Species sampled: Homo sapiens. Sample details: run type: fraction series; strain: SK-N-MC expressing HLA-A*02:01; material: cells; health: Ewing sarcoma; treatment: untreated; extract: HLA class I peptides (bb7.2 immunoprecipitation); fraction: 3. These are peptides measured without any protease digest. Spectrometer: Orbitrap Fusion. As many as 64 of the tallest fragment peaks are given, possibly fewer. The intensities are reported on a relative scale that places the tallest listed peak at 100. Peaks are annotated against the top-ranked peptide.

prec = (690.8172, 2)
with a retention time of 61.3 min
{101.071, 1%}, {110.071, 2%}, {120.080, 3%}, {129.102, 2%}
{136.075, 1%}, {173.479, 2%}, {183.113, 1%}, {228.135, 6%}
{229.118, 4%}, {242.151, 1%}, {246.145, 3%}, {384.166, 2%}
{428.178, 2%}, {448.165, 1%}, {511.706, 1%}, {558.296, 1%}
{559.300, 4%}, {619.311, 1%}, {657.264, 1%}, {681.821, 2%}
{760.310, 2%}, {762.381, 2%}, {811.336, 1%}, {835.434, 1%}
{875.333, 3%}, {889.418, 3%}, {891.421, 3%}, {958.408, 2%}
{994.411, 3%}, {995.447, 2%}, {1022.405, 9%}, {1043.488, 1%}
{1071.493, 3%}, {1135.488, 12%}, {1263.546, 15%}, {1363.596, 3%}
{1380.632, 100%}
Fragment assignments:
| m/z | ion |
|---|---|
| 246.145 | y2 +QV |
| 448.165 | b3 +YM(+15.99)H |
| 760.310 | b6 +PSQ |
| 875.333 | b7 +D |
| 1022.405 | b8 +F |
| 511.706 | b8^2 |
| 1135.488 | b9 +I |
| 1263.546 | b10 +Q |
| 228.135 | y2-H2O |
| 229.118 | y2-NH3 |
| 384.166 | b3-CH4SO |
| 811.336 | b7-CH4SO |
| 958.408 | b8-CH4SO |
| 1071.493 | b9-CH4SO |
| 994.411 | a8 |
| 1380.632 | precursor |
| 428.178 | int PSQD |
| 101.071 | immonium Q |
| 110.071 | immonium H |
| 120.080 | immonium F |
| 136.075 | immonium Y |
Proposed peptides:
1. YM(+15.99)HPSQDFIQV [very strong]
Mods: oxidation on M2
Formula: C62H89N15O19S
Calculated mass: 1379.6180 Da
Intensity explained: 85%
Bond coverage: 6 of 10
Source protein: Protein mono-ADP-ribosyltransferase TIPARP (TIPARP, Q7Z3E1)
Neutral mass: 1379.620 Da